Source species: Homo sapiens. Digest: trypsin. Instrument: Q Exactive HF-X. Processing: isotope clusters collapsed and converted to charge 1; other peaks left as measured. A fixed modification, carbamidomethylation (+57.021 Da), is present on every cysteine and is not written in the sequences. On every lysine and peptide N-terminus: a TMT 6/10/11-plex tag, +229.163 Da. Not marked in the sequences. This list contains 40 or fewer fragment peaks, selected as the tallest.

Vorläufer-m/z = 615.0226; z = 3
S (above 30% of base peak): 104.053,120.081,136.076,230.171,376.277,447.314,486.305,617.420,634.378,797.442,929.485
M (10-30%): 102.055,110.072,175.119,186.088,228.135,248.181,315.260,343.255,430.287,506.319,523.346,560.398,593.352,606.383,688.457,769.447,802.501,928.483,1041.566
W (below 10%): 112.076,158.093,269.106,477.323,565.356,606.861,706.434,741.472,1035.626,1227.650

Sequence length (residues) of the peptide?
Length: 12 residues.

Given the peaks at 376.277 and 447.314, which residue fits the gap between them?
Spacing 71.037 -> alanine (A), residue mass 71.037.

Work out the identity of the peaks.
{"104.053": "M immonium", "136.076": "Y immonium", "158.093": "int(NA-CO)", "186.088": "int(NA)", "228.135": "int(LN)", "230.171": "whole tag", "315.260": "a1", "343.255": "b1", "376.277": "y1", "430.287": "y2-NH3", "447.314": "y2", "506.319": "b2", "560.398": "y3", "606.383": "a3", "617.420": "y4", "634.378": "b3", "688.457": "y5", "769.447": "a4", "797.442": "b4", "802.501": "y6", "928.483": "b5", "1041.566": "b6"}

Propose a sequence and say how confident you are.
LYQYMLNAGLAK
Probability: 99%
Other contenders: none

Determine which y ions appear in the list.
y1, y2, y3, y4, y5 and y6.

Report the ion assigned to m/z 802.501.
That's y6 at m/z 802.501, in other words the last 6 residues (NAGLAK), charge 1+.

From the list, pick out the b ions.
b1, b2, b3, b4, b5 and b6.